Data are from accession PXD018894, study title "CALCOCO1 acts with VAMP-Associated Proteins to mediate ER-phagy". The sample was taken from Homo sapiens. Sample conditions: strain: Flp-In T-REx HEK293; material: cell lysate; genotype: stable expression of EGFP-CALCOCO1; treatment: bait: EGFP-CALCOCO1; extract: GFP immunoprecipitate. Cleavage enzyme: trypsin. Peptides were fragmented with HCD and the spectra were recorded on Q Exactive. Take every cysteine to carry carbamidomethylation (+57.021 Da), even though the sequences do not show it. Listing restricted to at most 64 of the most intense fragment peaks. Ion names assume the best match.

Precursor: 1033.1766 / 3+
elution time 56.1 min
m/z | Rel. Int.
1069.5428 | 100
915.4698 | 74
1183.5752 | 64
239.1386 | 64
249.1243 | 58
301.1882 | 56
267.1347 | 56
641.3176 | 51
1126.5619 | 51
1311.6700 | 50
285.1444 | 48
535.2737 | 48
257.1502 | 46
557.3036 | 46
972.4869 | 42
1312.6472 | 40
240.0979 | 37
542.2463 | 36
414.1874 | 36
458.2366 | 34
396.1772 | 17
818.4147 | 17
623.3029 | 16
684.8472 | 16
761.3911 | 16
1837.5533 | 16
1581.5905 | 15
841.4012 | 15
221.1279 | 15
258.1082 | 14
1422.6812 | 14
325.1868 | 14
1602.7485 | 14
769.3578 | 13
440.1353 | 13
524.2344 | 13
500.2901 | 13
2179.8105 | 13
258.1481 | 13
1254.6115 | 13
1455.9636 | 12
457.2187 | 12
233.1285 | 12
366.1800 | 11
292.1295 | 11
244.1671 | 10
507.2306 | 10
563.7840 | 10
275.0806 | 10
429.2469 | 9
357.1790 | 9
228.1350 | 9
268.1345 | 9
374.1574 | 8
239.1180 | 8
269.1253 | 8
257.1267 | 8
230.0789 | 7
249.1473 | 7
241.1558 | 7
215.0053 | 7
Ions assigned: 228.1350 -> QV internal | 240.0979 -> EQ-H2O internal | 244.1671 -> y2 | 257.1267 -> QGA internal | 257.1502 -> a2 | 258.1082 -> EQ internal | 267.1347 -> b2-H2O | 269.1253 -> GGPG internal | 275.0806 -> CN internal | 285.1444 -> b2 | 292.1295 -> YQ internal | 301.1882 -> y3 | 325.1868 -> NPI internal | 357.1790 -> EQV internal | 366.1800 -> PGPGG internal | 396.1772 -> b3-H2O | 414.1874 -> b3 | 429.2469 -> y4 | 458.2366 -> y10²⁺ | 500.2901 -> y5 | 524.2344 -> b4-H2O | 535.2737 -> y12²⁺ | 542.2463 -> b4 | 557.3036 -> y6 | 563.7840 -> y13²⁺ | 623.3029 -> b5-H2O | 641.3176 -> b5 | 761.3911 -> y8 | 818.4147 -> y9 | 915.4698 -> y10 | 972.4869 -> y11 | 1069.5428 -> y12 | 1126.5619 -> y13 | 1183.5752 -> y14 | 1254.6115 -> y15 | 1422.6812 -> y17-NH3 | 1602.7485 -> y18
Peptide: (ac)-ELEQVCNPIISGLYQGAGGPGPGGFGAQGPK [probable, 90%]
Chemical formula: C136H209N37O44S
Monoisotopic mass: 3096.4975 Da
Error: +3.4 ppm
Bond coverage: 18 of 30
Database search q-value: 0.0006
Stretches of unproven order: E1-L2, C6-L13, Y14-G16, G24-F25, P30-K31